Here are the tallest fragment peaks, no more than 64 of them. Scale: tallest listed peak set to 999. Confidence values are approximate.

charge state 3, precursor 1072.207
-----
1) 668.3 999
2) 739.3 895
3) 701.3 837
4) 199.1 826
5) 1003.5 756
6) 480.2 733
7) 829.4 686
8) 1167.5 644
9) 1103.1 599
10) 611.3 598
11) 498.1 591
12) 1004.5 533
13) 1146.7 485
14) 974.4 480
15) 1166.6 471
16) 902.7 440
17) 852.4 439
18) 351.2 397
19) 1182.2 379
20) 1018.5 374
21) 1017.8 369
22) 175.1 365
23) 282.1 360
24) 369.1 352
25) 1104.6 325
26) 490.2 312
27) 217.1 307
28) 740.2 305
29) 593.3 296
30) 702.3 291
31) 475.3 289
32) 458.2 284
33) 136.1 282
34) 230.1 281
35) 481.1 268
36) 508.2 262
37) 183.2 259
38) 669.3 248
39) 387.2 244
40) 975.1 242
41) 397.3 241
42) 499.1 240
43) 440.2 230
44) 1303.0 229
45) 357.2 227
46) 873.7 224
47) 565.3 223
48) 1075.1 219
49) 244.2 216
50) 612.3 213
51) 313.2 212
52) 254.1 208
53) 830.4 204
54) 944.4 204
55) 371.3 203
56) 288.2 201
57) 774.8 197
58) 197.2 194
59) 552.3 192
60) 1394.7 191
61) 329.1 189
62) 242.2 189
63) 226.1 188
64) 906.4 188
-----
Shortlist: {"[Gln->pyro-Glu]-QAVSEIGALASGISGSGPTLFALC[Carbamidomethyl]DKPETAQR": "secure, 99%"}
Molecular formula: C138H224N38O48S
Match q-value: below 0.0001
Order taken from the database: Q1-A2, G12-I13, G15-S16, G17-L23, P27-E28, T29-Q31
Explained peaks: y1 (175.1), y4 (475.3), y6 (701.3), y7 (829.4), y8 (944.4), y9 (1104.6), y16++ (902.7), y18++ (974.4), y19++ (1018.5), y21++ (1103.1), y22++ (1146.7), y23++ (1182.2), y26++ (1303.0), b2 (183.2), b3 (282.1), b4 (369.1), b5 (498.1), b6 (611.3), b7 (668.3), b8 (739.3), b9 (852.4), y3-NH3 (357.2), y4-NH3 (458.2), b5-H2O (480.2), b6-H2O (593.3), a3 (254.1), y6++ or b4-H2O (351.2), b10-NH3 or y27+++ (906.4), b5 isotope (499.1), b6 isotope (612.3), b7 isotope (669.3), y6 isotope (702.3), b8 isotope (740.2), y7 isotope (830.4)

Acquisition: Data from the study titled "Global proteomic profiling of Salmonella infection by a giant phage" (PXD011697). The sample is from Salmonella phage SPN3US. Experimental condition: material: cells; medium: M9CA medium with glucose. Digestion: trypsin. Tandem mass spectra were obtained on Orbitrap Fusion Lumos. MS2 resolution: low (0.5 m/z tolerance).